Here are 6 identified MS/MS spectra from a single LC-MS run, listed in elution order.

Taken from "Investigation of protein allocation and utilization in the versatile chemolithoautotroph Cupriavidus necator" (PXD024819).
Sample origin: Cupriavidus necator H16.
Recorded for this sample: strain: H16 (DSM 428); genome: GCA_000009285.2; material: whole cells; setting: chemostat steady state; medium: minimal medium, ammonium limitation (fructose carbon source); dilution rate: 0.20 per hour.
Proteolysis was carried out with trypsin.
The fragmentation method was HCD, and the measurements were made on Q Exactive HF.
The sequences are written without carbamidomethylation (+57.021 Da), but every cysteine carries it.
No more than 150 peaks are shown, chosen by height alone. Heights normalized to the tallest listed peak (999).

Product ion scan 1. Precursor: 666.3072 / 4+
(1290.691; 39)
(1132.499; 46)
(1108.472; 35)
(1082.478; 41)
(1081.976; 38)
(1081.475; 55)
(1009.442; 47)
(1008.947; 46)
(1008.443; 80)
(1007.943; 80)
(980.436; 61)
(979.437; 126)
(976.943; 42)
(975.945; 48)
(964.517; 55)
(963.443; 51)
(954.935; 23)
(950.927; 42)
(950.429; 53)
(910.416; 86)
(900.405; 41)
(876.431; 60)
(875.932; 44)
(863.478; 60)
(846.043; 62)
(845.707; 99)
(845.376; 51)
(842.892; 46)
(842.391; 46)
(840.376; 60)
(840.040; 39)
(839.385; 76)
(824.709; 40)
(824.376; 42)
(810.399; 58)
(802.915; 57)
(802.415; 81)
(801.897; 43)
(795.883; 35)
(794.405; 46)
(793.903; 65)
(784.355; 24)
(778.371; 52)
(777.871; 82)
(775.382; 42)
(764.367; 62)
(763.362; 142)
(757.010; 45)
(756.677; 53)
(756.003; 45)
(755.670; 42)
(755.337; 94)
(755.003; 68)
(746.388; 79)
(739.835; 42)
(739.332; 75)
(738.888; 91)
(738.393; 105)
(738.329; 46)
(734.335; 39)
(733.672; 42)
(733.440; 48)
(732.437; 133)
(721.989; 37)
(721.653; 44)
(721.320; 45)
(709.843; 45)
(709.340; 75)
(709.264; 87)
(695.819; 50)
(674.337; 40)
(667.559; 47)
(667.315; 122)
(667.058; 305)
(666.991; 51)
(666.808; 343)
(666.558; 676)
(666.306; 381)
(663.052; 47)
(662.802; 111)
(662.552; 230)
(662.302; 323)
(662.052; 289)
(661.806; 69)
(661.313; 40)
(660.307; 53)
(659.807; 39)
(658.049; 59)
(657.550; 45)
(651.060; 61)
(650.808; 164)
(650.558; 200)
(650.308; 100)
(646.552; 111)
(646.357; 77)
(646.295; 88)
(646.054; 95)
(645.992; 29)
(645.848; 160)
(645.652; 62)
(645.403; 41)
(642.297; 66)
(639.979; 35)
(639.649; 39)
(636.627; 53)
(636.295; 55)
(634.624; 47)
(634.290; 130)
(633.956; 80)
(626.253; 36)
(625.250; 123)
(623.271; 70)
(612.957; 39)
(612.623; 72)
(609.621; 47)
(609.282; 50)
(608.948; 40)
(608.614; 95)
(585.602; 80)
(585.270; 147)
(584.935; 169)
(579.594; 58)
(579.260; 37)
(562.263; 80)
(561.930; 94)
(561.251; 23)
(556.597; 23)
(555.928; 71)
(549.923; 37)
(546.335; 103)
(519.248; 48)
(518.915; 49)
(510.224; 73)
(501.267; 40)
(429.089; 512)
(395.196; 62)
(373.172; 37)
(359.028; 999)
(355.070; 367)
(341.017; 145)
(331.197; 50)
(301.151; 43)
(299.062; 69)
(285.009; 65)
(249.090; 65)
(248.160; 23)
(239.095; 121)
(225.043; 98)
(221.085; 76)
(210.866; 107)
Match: KGDVTFDTDEHVRHDATIDDM[Oxidation]TK
Confidence in the match: 99%
Molecular formula: C110H172N32O43S
Ions assigned: prec⁴⁺ iso1 (666.558), prec⁴⁺ (666.306), prec⁴⁺ iso2 (666.808), prec-NH3⁴⁺ iso1 (662.302), prec⁴⁺ iso3 (667.058), prec-NH3⁴⁺ (662.052), prec-NH3⁴⁺ iso2 (662.552), prec-CH4SO⁴⁺ iso1 (650.558), b15³⁺ (584.935), prec-CH4SO⁴⁺ iso2 (650.808), b15³⁺ iso1 (585.270), b7 (763.362), y16³⁺ iso1 (634.290), b9 (979.437), y5 (625.250), prec-NH3⁴⁺ iso3 (662.802), prec-CH4SO⁴⁺ (650.308), y22³⁺ iso1 (845.707), b16³⁺ (608.614), y19³⁺ iso1 (755.337), y14³⁺ (561.930), y8 (910.416), y13²⁺ (777.871), y16³⁺ (633.956), y14³⁺ iso1 (562.263), y17²⁺ iso1 (1008.443), y17²⁺ (1007.943), b15³⁺ iso2 (585.602), y7 (839.385), y12²⁺ (709.340), y4 (510.224), b11²⁺ (623.271), prec-H2O⁴⁺ (661.806), y19³⁺ (755.003), b17³⁺ (642.297), y22³⁺ iso2 (846.043), y3 (395.196), b7 iso1 (764.367), b9 iso1 (980.436), prec-CH4SO⁴⁺ iso3 (651.060), y18²⁺ (1081.475), y11²⁺ iso1 (660.307), b20³⁺ (756.677), y16²⁺ (950.429), y13²⁺ iso1 (778.371), y22³⁺ (845.376), y3-CH4SO (331.197), b16³⁺ iso2 (609.282), y13³⁺ (518.915), y17-CH4SO²⁺ (975.945), y13³⁺ iso1 (519.248), b16³⁺ iso3 (609.621), y17²⁺ iso3 (1009.442), y16³⁺ iso2 (634.624), y17²⁺ iso2 (1008.947), y14²⁺ iso1 (842.892), y6 (738.329), y14²⁺ (842.391), y18³⁺ (721.320), b20³⁺ iso1 (757.010), y12²⁺ iso1 (709.843), y19³⁺ iso3 (756.003), y18³⁺ iso1 (721.653), b3 (301.151), y16²⁺ iso1 (950.927), y19³⁺ iso2 (755.670), y7-CH4SO (775.382), y18²⁺ iso2 (1082.478), b16³⁺ iso1 (608.948), b5 (501.267), y6-CH4SO (674.337), y11²⁺ (659.807), y18²⁺ iso1 (1081.976), y18³⁺ iso2 (721.989), int(GDVT) (373.172), y5 iso1 (626.253), b10 (1108.472), y2 (248.160), y5-CH4SO (561.251)
Probable co-eluting peptide: M[Oxidation]TM[Oxidation]QGGAPGTATMSVSGVRK, charge 3, m/z 666.99; its peaks: b2 (249.090), y5 (546.335), y6 (645.403), b7 (709.264), y7 (732.437), y8 (863.478), y13 (1290.691)

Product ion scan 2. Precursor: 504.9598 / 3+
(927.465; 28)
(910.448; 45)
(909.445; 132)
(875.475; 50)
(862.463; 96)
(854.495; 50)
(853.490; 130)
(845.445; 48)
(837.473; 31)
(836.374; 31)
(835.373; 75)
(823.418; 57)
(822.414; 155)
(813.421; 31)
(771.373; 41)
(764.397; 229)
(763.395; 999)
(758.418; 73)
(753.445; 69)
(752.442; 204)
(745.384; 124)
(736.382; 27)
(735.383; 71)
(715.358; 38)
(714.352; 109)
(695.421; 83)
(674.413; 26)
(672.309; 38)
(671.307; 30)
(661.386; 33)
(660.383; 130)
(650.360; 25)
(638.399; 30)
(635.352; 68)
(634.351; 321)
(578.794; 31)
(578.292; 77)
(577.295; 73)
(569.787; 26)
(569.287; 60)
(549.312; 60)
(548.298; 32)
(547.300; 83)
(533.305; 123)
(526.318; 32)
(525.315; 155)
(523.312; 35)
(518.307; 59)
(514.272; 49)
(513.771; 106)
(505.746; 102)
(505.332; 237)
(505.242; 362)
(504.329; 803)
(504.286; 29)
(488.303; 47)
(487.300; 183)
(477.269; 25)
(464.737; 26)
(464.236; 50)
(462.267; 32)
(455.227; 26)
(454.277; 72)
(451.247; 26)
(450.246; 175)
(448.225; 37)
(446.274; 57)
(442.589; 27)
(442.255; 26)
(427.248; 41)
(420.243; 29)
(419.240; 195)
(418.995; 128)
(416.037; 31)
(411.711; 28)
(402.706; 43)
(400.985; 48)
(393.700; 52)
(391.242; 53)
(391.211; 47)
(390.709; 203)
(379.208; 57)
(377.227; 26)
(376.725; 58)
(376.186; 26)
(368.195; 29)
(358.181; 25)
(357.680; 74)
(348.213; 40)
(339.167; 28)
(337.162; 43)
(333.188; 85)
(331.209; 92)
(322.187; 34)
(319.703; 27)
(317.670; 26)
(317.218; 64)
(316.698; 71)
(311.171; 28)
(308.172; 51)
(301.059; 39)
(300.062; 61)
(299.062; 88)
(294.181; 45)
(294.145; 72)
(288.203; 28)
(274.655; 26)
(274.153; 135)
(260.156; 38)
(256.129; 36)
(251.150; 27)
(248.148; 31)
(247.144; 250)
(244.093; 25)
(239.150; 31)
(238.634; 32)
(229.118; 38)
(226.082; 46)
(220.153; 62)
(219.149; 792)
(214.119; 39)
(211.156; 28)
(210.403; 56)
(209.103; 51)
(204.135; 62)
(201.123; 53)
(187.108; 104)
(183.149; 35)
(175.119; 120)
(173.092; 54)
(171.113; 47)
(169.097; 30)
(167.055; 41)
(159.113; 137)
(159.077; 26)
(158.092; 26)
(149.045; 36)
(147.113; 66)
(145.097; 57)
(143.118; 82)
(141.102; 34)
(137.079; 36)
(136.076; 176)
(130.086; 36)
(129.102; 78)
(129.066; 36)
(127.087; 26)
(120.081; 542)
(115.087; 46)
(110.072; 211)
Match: IGHAAPLTGGIAHLGK
Confidence in the match: 99%
Molecular formula: C68H113N21O18
Ions assigned: H immonium (110.072), y8 (752.442), b5 (450.246), y5 (525.315), y3²⁺ (159.113), b6²⁺ (274.153), b7 (660.383), y9 (853.490), y2-NH3 (187.108), b6 (547.300), y7 (695.421), a2 (143.118), y1-H2O (129.102), y4 (454.277), y8 iso1 (753.445), y1 (147.113), y3 (317.218), y2 (204.135), y8²⁺ (376.725), b4 (379.208), b3 (308.172), y9 iso1 (854.495), b10 (875.475), b2 (171.113), int(GHAA) (337.162), y9²⁺ (427.248), y7²⁺ (348.213), y1-NH3 (130.086), y11-H2O²⁺ (523.312), int(IAH) (322.187), b7 iso1 (661.386), y5 iso1 (526.318), b6 iso1 (548.298), y6 (638.399), y6²⁺ (319.703), b5 iso1 (451.247), b6²⁺ iso1 (274.655), y8²⁺ iso1 (377.227)
Probable co-eluting peptide: ENLEVNVHDSSLR, charge 3, m/z 504.59; its peaks: y1 (175.119), b2 (244.093), y2 (288.203), y4 (462.267), y5 (577.295), y6 (714.352), y7 (813.421), y8 (927.465)

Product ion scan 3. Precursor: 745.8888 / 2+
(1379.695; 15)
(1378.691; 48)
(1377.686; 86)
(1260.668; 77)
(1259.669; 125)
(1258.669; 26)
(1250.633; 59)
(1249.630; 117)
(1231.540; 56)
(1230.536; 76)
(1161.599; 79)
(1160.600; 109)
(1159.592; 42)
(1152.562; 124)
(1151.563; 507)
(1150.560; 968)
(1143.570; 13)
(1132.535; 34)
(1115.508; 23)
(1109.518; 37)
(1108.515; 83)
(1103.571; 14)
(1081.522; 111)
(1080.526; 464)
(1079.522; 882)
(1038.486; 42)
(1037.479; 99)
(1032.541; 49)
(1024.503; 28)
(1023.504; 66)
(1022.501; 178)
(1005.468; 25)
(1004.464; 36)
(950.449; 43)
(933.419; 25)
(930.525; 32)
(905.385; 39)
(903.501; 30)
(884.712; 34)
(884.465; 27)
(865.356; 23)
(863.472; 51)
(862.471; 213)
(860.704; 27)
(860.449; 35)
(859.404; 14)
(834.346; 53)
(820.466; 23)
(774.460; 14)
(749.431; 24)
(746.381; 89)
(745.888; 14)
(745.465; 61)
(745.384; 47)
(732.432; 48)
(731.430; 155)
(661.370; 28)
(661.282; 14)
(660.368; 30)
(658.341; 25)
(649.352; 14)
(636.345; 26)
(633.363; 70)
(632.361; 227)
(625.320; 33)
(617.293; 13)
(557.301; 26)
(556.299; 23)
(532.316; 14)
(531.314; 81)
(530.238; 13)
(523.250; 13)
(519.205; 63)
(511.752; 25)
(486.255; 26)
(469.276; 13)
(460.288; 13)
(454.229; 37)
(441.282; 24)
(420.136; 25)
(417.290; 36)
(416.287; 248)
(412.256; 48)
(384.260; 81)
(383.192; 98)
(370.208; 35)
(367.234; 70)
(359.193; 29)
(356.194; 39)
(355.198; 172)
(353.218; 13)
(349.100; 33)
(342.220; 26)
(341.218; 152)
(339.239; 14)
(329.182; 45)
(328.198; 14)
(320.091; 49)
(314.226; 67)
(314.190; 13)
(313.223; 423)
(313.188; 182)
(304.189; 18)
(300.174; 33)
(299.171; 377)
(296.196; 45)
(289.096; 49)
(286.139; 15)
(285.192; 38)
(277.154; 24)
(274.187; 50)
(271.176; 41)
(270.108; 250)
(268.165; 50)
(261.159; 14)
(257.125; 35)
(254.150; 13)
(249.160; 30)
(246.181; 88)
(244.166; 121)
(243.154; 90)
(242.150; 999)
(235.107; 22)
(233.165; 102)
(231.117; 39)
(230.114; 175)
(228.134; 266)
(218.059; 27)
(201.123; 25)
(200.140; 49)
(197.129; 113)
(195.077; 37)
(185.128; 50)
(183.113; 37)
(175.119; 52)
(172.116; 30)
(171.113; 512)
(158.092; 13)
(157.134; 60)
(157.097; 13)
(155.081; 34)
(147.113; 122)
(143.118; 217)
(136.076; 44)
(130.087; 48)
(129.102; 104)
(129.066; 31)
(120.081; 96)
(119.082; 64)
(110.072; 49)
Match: IGAVAGCMVTDGLVK
Confidence in the match: 99%
Molecular formula: C63H111N17O20S2
Ions assigned: b3 (242.150), y11 (1150.560), y10 (1079.522), b2 (171.113), y11 iso1 (1151.563), y10 iso1 (1080.526), a4 (313.223), int(GAVA) (299.171), int(GAV) (228.134), y4 (416.287), y6 (632.361), a2 (143.118), y8 (862.471), y9 (1022.501), y7 (731.430), b4 (341.218), y11 iso2 (1152.562), y1 (147.113), y12 (1249.630), y10 iso2 (1081.522), y1-H2O (129.102), b3 iso1 (243.154), y2 (246.181), y14 (1377.686), y5 (531.314), a5 (384.260), y6 iso1 (633.363), a4 iso1 (314.226), y9 iso1 (1023.504), y12 iso1 (1250.633), y8 iso1 (863.472), int(AGC) (289.096), y7 iso1 (732.432), y14 iso1 (1378.691), y1-NH3 (130.087), b5 (412.256), int(MV) (231.117), int(VT-H2O) (183.113), y4 iso1 (417.290), int(GCM) (349.100), y12²⁺ (625.320), int(GAVA) iso1 (300.174), int(GA) (129.066), b2 iso1 (172.116), y9 iso2 (1024.503), int(GC) (218.059), b4 iso1 (342.220), int(VT) (201.123), y9²⁺ (511.752), int(AGCM) (420.136), a6 (441.282), y14 iso2 (1379.695), int(DGL) (286.139), y5 iso1 (532.316), prec²⁺ (745.888), b6 (469.276)

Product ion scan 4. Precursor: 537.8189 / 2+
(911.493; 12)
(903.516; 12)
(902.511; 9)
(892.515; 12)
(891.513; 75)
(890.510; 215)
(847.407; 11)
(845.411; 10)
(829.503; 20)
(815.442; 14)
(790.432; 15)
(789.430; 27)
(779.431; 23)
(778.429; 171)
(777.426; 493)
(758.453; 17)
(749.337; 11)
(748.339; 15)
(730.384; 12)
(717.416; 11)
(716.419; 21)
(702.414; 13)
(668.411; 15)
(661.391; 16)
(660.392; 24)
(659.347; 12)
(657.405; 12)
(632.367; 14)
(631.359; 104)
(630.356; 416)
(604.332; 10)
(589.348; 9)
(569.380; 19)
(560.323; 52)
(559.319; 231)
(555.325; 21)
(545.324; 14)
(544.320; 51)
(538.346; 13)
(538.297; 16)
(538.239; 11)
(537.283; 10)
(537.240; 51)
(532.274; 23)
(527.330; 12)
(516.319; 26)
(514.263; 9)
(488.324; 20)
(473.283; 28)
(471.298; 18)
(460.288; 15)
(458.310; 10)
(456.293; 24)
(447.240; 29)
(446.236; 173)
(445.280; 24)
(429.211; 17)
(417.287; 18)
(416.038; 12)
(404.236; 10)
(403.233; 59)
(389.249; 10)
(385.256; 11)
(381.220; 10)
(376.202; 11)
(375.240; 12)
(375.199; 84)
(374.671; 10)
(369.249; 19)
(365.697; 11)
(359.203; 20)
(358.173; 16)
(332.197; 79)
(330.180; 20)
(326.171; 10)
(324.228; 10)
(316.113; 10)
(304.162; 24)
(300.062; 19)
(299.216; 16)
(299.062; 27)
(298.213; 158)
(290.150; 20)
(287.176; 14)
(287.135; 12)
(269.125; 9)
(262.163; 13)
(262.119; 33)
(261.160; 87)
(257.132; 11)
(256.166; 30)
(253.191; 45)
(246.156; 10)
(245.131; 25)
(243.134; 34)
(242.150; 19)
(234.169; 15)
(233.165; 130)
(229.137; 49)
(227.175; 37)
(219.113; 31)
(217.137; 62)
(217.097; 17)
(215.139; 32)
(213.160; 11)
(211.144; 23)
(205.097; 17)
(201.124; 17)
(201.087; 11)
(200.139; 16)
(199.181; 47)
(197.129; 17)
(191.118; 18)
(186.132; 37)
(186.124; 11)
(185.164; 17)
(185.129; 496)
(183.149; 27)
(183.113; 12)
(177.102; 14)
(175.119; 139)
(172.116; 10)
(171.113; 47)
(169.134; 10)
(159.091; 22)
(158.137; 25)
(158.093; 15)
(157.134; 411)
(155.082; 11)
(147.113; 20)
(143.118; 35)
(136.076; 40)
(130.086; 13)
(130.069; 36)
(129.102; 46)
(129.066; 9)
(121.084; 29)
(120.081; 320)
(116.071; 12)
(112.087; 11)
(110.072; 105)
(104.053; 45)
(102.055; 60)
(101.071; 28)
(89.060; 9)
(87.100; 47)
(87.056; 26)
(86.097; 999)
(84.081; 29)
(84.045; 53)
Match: ALLFALAAER
Confidence in the match: 99%
Molecular formula: C50H83N13O13
Ions assigned: L/I immonium (86.097), b2 (185.129), y7 (777.426), y6 (630.356), a2 (157.134), F immonium (120.081), y5 (559.319), y8 (890.510), y4 (446.236), y7 iso1 (778.429), b3 (298.213), y1 (175.119), int(LF-CO) (233.165), y6 iso1 (631.359), int(LF) (261.160), y3 (375.199), int(LFA) (332.197), y8 iso1 (891.513), E immonium (102.055), int(FALA) (403.233), E-H2O immonium (84.045), y5 iso1 (560.323), L/I immonium iso1 (87.100), int(LL-CO) (199.181), int(LL) (227.175), b2 iso1 (186.132), int(FA) (219.113), int(ALA) (256.166), y4 iso1 (447.240), F immonium iso1 (121.084), b5 (516.319), a2 iso1 (158.137), y2 (304.162), b4 (445.280), y7 iso2 (779.431), a5 (488.324), a4 (417.287), int(FA-CO) (191.118), y4-NH3 (429.211), b3 iso1 (299.216), y3-NH3 (358.173), y1-NH3 (158.093), int(LF-CO) iso1 (234.169), y6 iso2 (632.367), int(LF) iso1 (262.163), y8 iso2 (892.515), y2-NH3 (287.135), y3 iso1 (376.202), int(AE) (201.087), R-NH3 immonium (112.087), int(FALA) iso1 (404.236)

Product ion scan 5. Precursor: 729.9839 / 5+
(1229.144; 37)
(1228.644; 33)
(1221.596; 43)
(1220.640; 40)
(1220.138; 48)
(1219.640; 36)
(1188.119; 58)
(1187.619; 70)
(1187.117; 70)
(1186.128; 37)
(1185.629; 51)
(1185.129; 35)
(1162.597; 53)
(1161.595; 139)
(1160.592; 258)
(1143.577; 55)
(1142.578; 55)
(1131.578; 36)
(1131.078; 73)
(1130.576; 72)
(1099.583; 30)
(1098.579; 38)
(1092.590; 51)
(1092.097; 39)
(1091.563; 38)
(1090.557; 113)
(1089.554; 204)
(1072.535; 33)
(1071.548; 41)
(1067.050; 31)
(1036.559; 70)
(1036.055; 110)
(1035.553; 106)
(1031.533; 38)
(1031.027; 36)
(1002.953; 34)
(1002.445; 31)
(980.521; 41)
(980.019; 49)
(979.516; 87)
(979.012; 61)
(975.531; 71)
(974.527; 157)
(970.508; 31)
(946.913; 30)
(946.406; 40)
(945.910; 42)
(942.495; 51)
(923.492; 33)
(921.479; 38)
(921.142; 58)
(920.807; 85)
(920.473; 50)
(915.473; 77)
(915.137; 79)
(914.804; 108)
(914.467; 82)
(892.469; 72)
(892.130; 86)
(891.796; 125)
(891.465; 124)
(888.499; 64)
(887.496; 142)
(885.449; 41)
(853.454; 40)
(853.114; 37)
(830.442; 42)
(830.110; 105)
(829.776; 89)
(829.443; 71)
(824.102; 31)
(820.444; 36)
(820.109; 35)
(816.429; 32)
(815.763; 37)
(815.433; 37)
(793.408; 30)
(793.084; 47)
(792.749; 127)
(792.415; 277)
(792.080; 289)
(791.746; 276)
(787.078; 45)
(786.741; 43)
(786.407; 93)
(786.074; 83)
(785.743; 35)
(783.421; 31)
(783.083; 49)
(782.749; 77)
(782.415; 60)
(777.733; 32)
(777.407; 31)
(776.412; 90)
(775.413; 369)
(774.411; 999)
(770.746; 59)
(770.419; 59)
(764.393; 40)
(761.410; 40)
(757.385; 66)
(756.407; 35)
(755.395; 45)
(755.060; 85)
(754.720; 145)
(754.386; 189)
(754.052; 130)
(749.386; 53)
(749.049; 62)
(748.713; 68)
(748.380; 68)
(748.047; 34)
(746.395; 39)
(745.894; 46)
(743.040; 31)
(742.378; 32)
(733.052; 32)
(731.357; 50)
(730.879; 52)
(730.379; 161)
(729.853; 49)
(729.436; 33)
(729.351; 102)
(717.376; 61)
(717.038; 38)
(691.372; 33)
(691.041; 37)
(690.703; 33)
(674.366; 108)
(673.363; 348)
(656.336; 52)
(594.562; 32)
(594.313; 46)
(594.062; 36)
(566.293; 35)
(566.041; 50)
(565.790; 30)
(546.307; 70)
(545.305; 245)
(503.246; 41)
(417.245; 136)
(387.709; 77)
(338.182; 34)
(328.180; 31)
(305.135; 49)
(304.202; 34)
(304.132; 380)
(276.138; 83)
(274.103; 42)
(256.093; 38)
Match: M[Oxidation]GVPVHVNIEEIRKPETDAQLIADSITQQLER
Confidence in the match: 90%
Molecular formula: C156H261N45O53S
Ions assigned: y6 (774.411), b3 (304.132), y6 iso1 (775.413), y5 (673.363), b21³⁺ iso1 (792.080), b21³⁺ iso2 (792.415), b21³⁺ (791.746), y10 (1160.592), y4 (545.305), y9 (1089.554), b20³⁺ iso1 (754.386), y8 (974.527), b20³⁺ iso2 (754.720), y7 (887.496), y10 iso1 (1161.595), y3 (417.245), b20³⁺ (754.052), b21³⁺ iso3 (792.749), b24³⁺ iso1 (891.796), b24³⁺ (891.465), y9 iso1 (1090.557), y5 iso1 (674.366), b22³⁺ iso2 (830.110), y6 iso2 (776.412), b22³⁺ iso1 (829.776), b24³⁺ iso2 (892.130), b25³⁺ iso1 (920.807), b20³⁺ iso3 (755.060), a3 (276.138), b16-NH3²⁺ (914.467), y6²⁺ (387.709), b20²⁺ iso1 (1131.078), b20²⁺ (1130.576), b24³⁺ iso3 (892.469), y8 iso1 (975.531), b22³⁺ (829.443), b21²⁺ iso1 (1187.619), b21²⁺ (1187.117), y4 iso1 (546.307), y6-NH3 (757.385), y7 iso1 (888.499), b21²⁺ iso2 (1188.119), b25³⁺ iso2 (921.142), y10-H2O iso1 (1143.577), y10-H2O (1142.578), y10 iso2 (1162.597), y5-NH3 (656.336), b25³⁺ (920.473), b3 iso1 (305.135), b13²⁺ (745.894), b11 (1221.596), b22³⁺ iso3 (830.442), int(ADS) (274.103), y9-H2O (1071.548), b23³⁺ iso1 (853.454), b13²⁺ iso1 (746.395), y9 iso2 (1091.563), b25³⁺ iso3 (921.479), b18²⁺ iso1 (1031.533), int(ADS-H2O) (256.093), b23³⁺ (853.114), b20²⁺ iso2 (1131.578), b18²⁺ (1031.027), y9-NH3 (1072.535), y5-H2O²⁺ (328.180)

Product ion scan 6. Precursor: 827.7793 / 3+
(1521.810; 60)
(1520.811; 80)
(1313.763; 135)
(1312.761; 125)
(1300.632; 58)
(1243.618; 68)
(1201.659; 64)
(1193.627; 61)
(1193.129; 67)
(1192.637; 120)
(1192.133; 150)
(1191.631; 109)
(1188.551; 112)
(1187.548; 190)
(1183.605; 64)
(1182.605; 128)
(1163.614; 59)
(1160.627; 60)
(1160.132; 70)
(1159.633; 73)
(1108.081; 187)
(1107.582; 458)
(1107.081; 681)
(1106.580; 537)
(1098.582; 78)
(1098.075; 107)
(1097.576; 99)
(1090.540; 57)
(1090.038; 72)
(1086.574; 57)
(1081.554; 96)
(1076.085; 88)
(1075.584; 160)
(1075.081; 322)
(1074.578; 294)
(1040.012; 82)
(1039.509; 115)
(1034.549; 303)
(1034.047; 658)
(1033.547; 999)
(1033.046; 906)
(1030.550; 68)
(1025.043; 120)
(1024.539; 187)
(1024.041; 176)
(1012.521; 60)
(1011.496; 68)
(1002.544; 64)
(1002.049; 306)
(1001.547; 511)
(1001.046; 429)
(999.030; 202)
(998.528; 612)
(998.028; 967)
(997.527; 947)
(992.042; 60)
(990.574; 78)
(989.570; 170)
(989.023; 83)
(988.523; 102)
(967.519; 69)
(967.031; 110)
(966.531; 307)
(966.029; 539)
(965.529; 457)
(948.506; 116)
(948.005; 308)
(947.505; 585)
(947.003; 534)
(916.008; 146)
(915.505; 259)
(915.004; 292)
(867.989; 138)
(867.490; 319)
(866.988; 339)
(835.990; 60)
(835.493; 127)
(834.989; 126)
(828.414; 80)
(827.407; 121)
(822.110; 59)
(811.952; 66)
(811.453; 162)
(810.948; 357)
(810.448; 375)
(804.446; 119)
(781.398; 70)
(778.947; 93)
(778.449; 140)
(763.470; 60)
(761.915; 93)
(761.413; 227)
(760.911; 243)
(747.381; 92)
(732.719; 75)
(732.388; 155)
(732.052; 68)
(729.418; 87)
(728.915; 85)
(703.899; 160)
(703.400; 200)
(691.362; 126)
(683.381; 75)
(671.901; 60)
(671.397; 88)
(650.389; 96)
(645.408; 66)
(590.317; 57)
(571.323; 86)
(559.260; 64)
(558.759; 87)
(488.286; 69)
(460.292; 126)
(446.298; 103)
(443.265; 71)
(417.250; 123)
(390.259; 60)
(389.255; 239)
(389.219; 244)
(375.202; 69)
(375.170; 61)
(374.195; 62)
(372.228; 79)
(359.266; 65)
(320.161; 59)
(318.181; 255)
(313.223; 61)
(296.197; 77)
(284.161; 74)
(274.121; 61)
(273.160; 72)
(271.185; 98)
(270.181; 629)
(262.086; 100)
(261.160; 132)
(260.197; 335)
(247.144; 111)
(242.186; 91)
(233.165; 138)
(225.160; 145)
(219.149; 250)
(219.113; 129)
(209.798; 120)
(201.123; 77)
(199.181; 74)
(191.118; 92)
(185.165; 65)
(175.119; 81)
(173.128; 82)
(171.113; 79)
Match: VGLFATCLVDLM[Oxidation]RPEIGFSVLK
Confidence in the match: 99%
Molecular formula: C113H185N27O31S2
Ions assigned: y18²⁺ iso1 (1033.547), y17²⁺ iso1 (998.028), y17²⁺ (997.527), y18²⁺ (1033.046), y19²⁺ iso1 (1107.081), y18²⁺ iso2 (1034.047), b3 (270.181), y17²⁺ iso2 (998.528), y16²⁺ iso1 (947.505), y17-CH4SO²⁺ iso1 (966.029), y19²⁺ (1106.580), y16²⁺ (947.003), y18-CH4SO²⁺ iso1 (1001.547), y19²⁺ iso2 (1107.582), y17-CH4SO²⁺ (965.529), y18-CH4SO²⁺ (1001.046), y14²⁺ (810.448), y14²⁺ iso1 (810.948), y15²⁺ (866.988), y2 (260.197), y19-CH4SO²⁺ iso1 (1075.081), y15²⁺ iso1 (867.490), y16²⁺ iso2 (948.005), y17-CH4SO²⁺ iso2 (966.531), y18-CH4SO²⁺ iso2 (1002.049), y18²⁺ iso3 (1034.549), y19-CH4SO²⁺ (1074.578), y16-CH4SO²⁺ (915.004), y16-CH4SO²⁺ iso1 (915.505), int(GLF) (318.181), int(GLFA) (389.219), y13²⁺ (760.911), a4 (389.255), y13²⁺ iso1 (761.413), y17²⁺ iso3 (999.030), y12²⁺ (703.400), y18-H2O²⁺ iso1 (1024.539), y19²⁺ iso3 (1108.081), y18-H2O²⁺ (1024.041), y9 (989.570), y14²⁺ iso2 (811.453), y19-CH4SO²⁺ iso2 (1075.584), y12²⁺ iso1 (703.899), y21²⁺ iso1 (1192.133), y16-CH4SO²⁺ iso2 (916.008), y14-CH4SO²⁺ (778.449), y15²⁺ iso2 (867.989), int(LF-CO) (233.165), int(LF) (261.160), int(FA) (219.113), y15-CH4SO²⁺ iso1 (835.493), y15-CH4SO²⁺ (834.989), a5 (460.292), b4 (417.250), y18-H2O²⁺ iso2 (1025.043), y21²⁺ iso2 (1192.637), y16²⁺ iso3 (948.506), y17-CH4SO²⁺ iso3 (967.031), y21²⁺ (1191.631), y19-H2O²⁺ iso1 (1098.075), y4 (446.298), y17-H2O²⁺ (988.523), int(TC) (262.086), y19-H2O²⁺ (1097.576), b3 iso1 (271.185), y6 (650.389), y13²⁺ iso2 (761.915), y14-CH4SO²⁺ iso1 (778.947), int(FA-CO) (191.118), a3 (242.186), y12-CH4SO²⁺ (671.397), y19-CH4SO²⁺ iso3 (1076.085), y13-CH4SO²⁺ iso1 (729.418), b6-H2O (571.323), y13-CH4SO²⁺ (728.915), y17-H2O²⁺ iso1 (989.023), y13 (1520.811), int(GL) (171.113), y9 iso1 (990.574), y19-H2O²⁺ iso2 (1098.582), y21-CH4SO²⁺ (1159.633), y21-CH4SO²⁺ iso1 (1160.132), b5 (488.286), y21²⁺ iso3 (1193.129), y14²⁺ iso3 (811.952), y3 (359.266), y18-CH4SO²⁺ iso3 (1002.544), int(TCL) (375.170), int(CL) (274.121), y15-CH4SO²⁺ iso2 (835.990), a4 iso1 (390.259), y7 (763.470), y12-CH4SO²⁺ iso1 (671.901), y13 iso1 (1521.810), y21-CH4SO²⁺ iso2 (1160.627), int(FAT) (320.161)